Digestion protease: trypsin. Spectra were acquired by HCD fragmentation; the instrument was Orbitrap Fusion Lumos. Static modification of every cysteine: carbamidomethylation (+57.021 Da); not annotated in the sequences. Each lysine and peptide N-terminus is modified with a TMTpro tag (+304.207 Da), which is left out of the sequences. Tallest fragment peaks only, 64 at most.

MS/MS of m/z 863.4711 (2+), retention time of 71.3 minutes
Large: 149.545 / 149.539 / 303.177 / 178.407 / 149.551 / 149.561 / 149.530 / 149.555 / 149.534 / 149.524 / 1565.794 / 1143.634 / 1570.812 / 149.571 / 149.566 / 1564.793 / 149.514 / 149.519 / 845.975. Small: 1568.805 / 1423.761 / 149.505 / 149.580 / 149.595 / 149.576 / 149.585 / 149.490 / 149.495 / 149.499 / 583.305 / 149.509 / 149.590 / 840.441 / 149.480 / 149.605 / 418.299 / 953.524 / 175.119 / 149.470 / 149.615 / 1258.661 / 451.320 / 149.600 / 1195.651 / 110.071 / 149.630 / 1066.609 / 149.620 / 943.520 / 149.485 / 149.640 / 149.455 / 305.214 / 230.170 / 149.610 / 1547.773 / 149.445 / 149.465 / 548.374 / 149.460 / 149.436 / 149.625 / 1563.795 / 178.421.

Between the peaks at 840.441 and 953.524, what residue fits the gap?
Spacing 113.083 -> leucine or isoleucine (L/I), residue mass 113.084.

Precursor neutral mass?
By the relation M = (m/z − 1.00728) × 2, M is 1724.928 Da.

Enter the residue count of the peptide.
The peptide has 12 residues.

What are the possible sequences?
YDSLGLLELDQR (near certain)

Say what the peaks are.
- 175.119: y1
- 303.177: y2
- 943.520: y8
- 1143.634: y10
- 1258.661: y11
- 583.305: b2
- 840.441: b5
- 953.524: b6
- 1066.609: b7
- 1195.651: b8
- 1423.761: b10
- 305.214: tag ion

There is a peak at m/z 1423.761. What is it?
m/z 1423.761 is assigned as b10, that is, the first 10 residues (YDSLGLLELD), charge 1+.